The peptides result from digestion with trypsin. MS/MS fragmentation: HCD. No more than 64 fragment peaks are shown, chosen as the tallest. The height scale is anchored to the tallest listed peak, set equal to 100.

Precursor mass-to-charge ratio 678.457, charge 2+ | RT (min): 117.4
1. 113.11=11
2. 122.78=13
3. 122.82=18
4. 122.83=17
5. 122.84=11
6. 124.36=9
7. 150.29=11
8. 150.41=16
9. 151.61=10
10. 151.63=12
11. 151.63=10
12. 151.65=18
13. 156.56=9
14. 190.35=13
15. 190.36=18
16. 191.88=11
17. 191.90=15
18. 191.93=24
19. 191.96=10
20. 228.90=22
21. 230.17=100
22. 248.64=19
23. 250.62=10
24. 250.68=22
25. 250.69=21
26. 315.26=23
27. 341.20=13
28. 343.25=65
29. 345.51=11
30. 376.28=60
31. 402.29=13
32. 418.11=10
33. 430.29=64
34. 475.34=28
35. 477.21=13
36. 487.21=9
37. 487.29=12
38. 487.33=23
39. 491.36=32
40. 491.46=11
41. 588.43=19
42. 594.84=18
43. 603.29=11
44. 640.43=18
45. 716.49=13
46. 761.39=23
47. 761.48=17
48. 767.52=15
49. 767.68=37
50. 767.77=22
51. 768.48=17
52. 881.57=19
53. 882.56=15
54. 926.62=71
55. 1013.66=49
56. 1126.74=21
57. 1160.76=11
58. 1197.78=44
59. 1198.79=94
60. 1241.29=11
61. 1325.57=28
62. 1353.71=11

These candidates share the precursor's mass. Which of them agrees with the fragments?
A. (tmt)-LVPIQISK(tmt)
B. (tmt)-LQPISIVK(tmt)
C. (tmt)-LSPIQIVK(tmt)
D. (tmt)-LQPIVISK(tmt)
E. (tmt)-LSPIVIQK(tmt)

C = (tmt)-LSPIQIVK(tmt). Counting the matched b and y ions gives 3 for A, 7 for B, 11 for C, 3 for D and 7 for E.

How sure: very high, 99%
Annotation:
y1: 376.28
y2: 475.34
y3: 588.43
y4: 716.49
y6: 926.62
y7: 1013.66
b1: 343.25
b2: 430.29
b4: 640.43
b5: 768.48
b6: 881.57
a1: 315.26
a2: 402.29
intact tag: 230.17